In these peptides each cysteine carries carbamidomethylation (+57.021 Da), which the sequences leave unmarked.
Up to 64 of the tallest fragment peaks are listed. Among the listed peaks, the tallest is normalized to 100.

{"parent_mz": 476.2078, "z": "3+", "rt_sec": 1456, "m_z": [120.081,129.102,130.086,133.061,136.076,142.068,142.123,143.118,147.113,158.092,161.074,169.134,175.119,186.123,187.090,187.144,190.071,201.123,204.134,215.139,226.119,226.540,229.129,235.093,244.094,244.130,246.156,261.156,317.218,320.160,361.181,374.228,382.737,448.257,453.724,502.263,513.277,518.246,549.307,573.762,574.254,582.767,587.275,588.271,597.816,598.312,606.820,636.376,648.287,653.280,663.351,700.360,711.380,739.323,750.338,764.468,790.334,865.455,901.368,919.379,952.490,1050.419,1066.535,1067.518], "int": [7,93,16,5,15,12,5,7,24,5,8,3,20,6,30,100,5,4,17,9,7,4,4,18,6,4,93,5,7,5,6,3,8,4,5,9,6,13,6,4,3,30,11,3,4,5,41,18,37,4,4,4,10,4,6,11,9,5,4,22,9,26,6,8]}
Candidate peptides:
- MMEERYPEDAR: 0.99
Modifications: none | Formula: C58H91N17O21S2 | Theoretical neutral mass: 1425.6017 Da | Precursor mass error: -0.1 ppm | Bonds covered: 9 of 10
Explained peaks: Y immonium = 136.076; y1-NH3 = 158.092; y1 = 175.119; y2-NH3 = 229.129; a2 = 235.093; y2 = 246.156; y3 = 361.181; y7++ = 453.724; y8++ = 518.246; y9-H2O++ = 573.762; y9-NH3++ = 574.254; y9++ = 582.767; y5 = 587.275; y10++ = 648.287; y6 = 750.338; b7-H2O = 919.379

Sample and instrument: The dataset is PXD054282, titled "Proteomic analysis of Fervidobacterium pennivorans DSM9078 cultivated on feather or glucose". Organism(s): Fervidobacterium pennivorans DSM 9078. The sample: strain: DSM 9078; genome: CP003260. The protease here was trypsin. Run on Orbitrap Exploris 480.